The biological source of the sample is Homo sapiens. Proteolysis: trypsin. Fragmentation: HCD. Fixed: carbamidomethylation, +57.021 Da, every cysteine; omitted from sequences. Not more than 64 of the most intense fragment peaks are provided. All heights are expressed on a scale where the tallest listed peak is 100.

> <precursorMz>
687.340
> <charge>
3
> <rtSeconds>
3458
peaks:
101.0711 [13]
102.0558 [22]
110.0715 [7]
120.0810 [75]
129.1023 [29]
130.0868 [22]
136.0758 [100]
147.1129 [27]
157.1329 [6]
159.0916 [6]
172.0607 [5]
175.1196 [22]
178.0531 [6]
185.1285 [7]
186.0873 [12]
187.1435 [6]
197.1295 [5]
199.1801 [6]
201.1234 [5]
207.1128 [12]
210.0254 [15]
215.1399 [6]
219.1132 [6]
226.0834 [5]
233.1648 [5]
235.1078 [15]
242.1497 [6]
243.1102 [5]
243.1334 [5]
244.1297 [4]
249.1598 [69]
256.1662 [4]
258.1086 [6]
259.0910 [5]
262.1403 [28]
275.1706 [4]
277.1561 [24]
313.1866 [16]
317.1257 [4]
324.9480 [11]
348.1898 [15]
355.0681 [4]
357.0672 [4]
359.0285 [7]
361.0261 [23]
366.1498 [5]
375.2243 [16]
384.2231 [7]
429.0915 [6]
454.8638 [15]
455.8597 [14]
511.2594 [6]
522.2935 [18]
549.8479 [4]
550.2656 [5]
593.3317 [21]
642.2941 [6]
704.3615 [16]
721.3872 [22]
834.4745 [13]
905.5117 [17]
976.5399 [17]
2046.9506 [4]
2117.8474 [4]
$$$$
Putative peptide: YIAYMANQEAAIQAFLDK
Estimated confidence: 90%
Modified residues: none; Chemical formula: C94H142N22O28S; Matched intensity: 76%; Protein: IQ motif and ubiquitin-like domain-containing protein (IQUB, Q8NA54); Observed mass: 2058.998 Da; Residues the ladder does not order: Y1-I2, A6-E9
Assignments: 101.0711 imm Q, 102.0558 imm E, 120.0810 imm F, 129.1023 y1-H2O, 130.0868 y1-NH3, 136.0758 imm Y, 147.1129 y1, 157.1329 IA-CO internal, 185.1285 IA internal, 186.0873 AN internal, 207.1128 AY-CO internal, 219.1132 AF internal, 235.1078 AY internal, 242.1497 IQ internal, 243.1102 NQ internal, 244.1297 y2-H2O, 249.1598 a2, 256.1662 AAI internal, 258.1086 QE internal, 262.1403 y2, 277.1561 b2, 313.1866 AIQ internal, 317.1257 MAN internal, 348.1898 b3, 366.1498 AYM internal, 375.2243 y3, 384.2231 AAIQ internal, 511.2594 b4, 522.2935 y4, 593.3317 y5, 642.2941 b5, 704.3615 y6-NH3, 721.3872 y6, 834.4745 y7, 905.5117 y8, 976.5399 y9